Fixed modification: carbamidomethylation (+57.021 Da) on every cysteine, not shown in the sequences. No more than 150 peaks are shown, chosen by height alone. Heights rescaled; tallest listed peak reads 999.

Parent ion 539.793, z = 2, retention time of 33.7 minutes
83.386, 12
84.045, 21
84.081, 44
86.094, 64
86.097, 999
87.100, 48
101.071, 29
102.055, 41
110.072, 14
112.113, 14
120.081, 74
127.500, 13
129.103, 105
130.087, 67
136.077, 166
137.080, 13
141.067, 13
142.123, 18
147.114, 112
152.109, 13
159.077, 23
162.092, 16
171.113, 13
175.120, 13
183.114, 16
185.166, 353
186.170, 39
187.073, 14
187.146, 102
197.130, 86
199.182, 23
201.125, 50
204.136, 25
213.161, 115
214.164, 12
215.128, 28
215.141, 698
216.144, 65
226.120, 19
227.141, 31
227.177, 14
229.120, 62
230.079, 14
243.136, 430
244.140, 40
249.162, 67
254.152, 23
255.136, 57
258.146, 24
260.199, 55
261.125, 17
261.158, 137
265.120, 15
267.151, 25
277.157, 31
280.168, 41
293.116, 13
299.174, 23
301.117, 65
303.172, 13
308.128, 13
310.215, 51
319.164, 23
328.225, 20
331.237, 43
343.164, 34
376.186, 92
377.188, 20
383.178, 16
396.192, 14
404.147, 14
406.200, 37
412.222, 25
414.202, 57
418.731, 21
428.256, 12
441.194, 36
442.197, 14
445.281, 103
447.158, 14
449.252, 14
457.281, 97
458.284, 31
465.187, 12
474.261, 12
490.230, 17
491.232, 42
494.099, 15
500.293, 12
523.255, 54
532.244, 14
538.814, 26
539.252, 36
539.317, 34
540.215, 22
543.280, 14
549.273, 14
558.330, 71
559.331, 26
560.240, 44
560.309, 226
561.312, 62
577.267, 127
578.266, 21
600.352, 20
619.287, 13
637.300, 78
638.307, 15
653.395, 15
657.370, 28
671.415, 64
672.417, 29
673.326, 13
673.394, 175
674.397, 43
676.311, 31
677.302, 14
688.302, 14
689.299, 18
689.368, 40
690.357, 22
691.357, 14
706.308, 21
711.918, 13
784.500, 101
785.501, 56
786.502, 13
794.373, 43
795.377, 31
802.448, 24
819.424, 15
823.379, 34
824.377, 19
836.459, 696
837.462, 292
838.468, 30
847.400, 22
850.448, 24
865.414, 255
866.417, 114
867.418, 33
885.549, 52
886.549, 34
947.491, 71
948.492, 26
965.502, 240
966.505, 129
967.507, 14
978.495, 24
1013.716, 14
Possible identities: {"IEYIDNALK": "confident, 99%"}
Modifications: none; Elemental formula: C49H79N11O16; Theoretical neutral mass: 1077.5706 Da; Neutral mass: 1077.571 Da; Residues whose order the peaks leave open: none
Peaks accounted for:
mz,ion
147.114,y1
260.199,y2
331.237,y3
445.281,y4
560.309,y5
673.394,y6
836.459,y7
418.731,y7^2
965.502,y8
243.136,b2
406.200,b3
129.103,y1-H2O
130.087,y1-NH3
428.256,y4-NH3
543.280,y5-NH3
947.491,y8-H2O
215.141,a2
201.125,int(ID-CO)
229.120,int(ID)
230.079,int(DN)
249.162,int(YI-CO)
265.120,int(EY-CO)
277.157,int(YI)
293.116,int(EY)
299.174,int(NAL)
301.117,int(DNA)
343.164,int(IDN)
414.202,int(IDNA)
84.045,imm(E-H2O)
84.081,imm(K-NH3)
86.097,imm(L/I)
102.055,imm(E)
136.077,imm(Y)
87.100,imm(L/I) 13C
137.080,imm(Y) 13C
216.144,a2 13C
244.140,b2 13C
561.312,y5 13C
674.397,y6 13C
837.462,y7 13C
838.468,y7 13C2
948.492,y8-H2O 13C
966.505,y8 13C
967.507,y8 13C2

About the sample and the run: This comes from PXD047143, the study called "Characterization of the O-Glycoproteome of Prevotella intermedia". The specimen is from Prevotella intermedia ATCC 25611 = DSM 20706. Sample conditions: strain: ATCC 25611. Protease for the digest: trypsin. Data acquired on Orbitrap Fusion Lumos.